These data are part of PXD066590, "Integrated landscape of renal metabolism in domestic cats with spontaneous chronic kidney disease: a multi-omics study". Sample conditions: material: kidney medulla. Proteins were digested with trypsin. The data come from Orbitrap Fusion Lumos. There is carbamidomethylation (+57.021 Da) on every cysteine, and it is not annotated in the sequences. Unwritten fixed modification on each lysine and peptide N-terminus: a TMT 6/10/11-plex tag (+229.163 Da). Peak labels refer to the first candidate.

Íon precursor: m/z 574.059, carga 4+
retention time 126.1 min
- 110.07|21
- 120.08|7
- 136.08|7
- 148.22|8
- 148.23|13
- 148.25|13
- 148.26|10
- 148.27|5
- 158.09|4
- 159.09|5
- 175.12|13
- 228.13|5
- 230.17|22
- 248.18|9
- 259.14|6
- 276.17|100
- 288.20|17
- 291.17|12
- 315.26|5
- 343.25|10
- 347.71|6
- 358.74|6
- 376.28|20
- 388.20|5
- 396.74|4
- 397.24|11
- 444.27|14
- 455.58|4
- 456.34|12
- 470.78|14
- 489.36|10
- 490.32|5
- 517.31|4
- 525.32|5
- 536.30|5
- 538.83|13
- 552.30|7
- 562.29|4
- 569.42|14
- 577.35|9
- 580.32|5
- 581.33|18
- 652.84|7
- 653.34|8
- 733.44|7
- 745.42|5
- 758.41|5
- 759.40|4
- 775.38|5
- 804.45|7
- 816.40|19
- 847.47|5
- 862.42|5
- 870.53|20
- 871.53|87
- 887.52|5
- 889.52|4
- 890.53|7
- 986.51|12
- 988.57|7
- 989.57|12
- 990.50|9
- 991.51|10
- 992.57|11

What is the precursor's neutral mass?
Multiplying (m/z − 1.00728) by 4 gives a neutral mass of 2292.207 Da.

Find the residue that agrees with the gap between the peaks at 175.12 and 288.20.
The residue matching the gap of 113.08 is leucine or isoleucine (L/I), residue mass 113.08.

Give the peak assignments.
whole tag 230.17, imm. H 110.07, y7 816.40, b3 581.33, y2 288.20, b2 444.27, b6^2 470.78, y1 175.12, b3^2 291.17, y9 986.51, b5^2 397.24, imm. F 120.08, b4^2 347.71, int GIG 228.13, b7^2 536.30, y1-17 158.09, b10^3 455.58, y10^2 562.29

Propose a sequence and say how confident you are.
VDHLVFMVHGIGPVCDLR, firm

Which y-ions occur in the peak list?
y1, y2, y7, y9 and y10.

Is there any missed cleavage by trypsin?
Zero.